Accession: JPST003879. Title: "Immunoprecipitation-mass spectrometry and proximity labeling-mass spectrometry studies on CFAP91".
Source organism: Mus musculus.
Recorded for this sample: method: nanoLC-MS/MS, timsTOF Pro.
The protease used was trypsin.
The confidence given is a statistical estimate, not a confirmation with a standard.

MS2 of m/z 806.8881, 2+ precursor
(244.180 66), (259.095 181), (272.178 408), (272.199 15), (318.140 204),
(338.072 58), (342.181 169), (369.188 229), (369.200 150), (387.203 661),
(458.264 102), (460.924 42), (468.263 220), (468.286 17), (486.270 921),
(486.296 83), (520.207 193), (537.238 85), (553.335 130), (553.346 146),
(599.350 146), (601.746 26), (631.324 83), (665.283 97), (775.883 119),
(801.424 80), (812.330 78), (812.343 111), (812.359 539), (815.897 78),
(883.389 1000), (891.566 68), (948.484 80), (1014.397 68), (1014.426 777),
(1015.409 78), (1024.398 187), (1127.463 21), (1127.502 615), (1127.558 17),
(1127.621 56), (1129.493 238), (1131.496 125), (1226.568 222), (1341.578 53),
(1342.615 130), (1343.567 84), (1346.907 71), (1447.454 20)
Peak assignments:
y4+	537.238
y5+	665.283
y6+	812.359
y7+	883.389
y8+	1014.426
y9+	1127.502
y10+	1226.568
b5+	599.350
b7+	801.424
b8+	948.484
y4-NH3+	520.207
Peptide call: (+57.02)-ITDVIMAFQAMC(+57.02)R (tentative, 40%); alternatively ITD(+57.02)VIMAFQAMC(+57.02)R (speculative, 25%); alternatively another sequence or form (speculative, 35%)